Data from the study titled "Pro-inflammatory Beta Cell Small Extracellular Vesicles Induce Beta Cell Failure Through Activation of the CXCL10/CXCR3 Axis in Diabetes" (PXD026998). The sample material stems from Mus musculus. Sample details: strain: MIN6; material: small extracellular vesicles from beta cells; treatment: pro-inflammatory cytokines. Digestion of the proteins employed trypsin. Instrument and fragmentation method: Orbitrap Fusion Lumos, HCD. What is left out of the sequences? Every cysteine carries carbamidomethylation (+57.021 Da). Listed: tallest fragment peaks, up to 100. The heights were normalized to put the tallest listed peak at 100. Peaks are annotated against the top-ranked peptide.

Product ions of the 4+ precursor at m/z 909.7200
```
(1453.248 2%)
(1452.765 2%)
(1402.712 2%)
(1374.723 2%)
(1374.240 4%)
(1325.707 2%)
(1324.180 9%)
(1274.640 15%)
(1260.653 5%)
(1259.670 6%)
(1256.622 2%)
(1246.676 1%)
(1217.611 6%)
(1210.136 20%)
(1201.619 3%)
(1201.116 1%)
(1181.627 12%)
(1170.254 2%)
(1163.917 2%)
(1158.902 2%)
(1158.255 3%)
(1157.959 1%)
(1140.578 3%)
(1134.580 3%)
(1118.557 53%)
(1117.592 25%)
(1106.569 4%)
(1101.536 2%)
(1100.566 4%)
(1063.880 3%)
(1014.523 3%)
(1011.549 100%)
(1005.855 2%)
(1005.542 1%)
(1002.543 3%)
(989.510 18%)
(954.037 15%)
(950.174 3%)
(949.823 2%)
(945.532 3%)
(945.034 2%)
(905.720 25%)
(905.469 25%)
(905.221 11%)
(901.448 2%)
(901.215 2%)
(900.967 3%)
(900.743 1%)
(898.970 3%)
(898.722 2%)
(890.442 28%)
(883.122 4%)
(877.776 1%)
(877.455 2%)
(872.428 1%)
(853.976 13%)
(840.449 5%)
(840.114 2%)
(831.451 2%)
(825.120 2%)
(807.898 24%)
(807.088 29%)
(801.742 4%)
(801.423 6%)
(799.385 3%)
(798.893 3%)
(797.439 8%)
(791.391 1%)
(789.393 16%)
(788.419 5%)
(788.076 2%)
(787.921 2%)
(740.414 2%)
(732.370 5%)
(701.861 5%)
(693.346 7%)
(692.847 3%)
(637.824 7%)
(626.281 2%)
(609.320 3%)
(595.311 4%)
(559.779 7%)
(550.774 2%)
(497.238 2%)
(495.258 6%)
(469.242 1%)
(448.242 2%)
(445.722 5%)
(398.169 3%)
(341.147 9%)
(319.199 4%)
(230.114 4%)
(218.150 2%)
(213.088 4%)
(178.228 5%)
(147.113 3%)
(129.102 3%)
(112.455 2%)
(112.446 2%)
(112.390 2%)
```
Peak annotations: y1-H2O 129.102; y1 147.113; int DP 213.088; y2 218.150; y3 319.199; int PDQ 341.147; int PDQG 398.169; y8(2+) 445.722; y4 448.242; y9(2+) 495.258; int PDQGV 497.238; y10-H2O(2+) 550.774; y10(2+) 559.779; y5 595.311; y11(2+) 609.320; int PDQGVE 626.281; y12(2+) 637.824; y13-H2O(2+) 692.847; y13-NH3(2+) 693.346; y13(2+) 701.861; y6 732.370; b12(2+) 740.414; b20(3+) 788.076; b13-H2O(2+) 788.419; y7 789.393; b13(2+) 797.439; y15-H2O(2+) 798.893; y15-NH3(2+) 799.385; b21(3+) 807.088; y15(2+) 807.898; b22(3+) 840.114; b22(3+) isotope 840.449; b14(2+) 853.976; y8-H2O 872.428; b23(3+) 883.122; y8 890.442; precursor-H2O(4+) 905.221; precursor-NH3(4+) 905.469; precursor-NH3(4+) isotope 905.720; b16-H2O(2+) 945.034; b16-NH3(2+) 945.532; b25(3+) 949.823; b16(2+) 954.037; y9 989.510; b17-H2O(2+) 1002.543; b17(2+) 1011.549; b27(3+) 1014.523; y10-NH3 1101.536; b29(3+) 1106.569; b19(2+) 1117.592; y10 1118.557; b31(3+) 1163.917; b20(2+) 1181.627; b21-H2O(2+) 1201.116; b21-NH3(2+) 1201.619; b21(2+) 1210.136; y11 1217.611; y12-H2O 1256.622; b22(2+) 1259.670; y12 1274.640; b23(2+) 1324.180; y13 1402.712; b26(2+) 1452.765
Sequences that fit: {"LCVDLRRPQELVNLLSDPDQGVEVTGHFETAK": "99%"}
Precursor mass error: +2.6 ppm; Explained intensity: 87%; Bonds covered: 18 of 31; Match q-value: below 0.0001; Organism: Bos taurus; Observed mass: 3634.851 Da; Order not shown by the fragments: L1-V12, L15-S16, P18-D19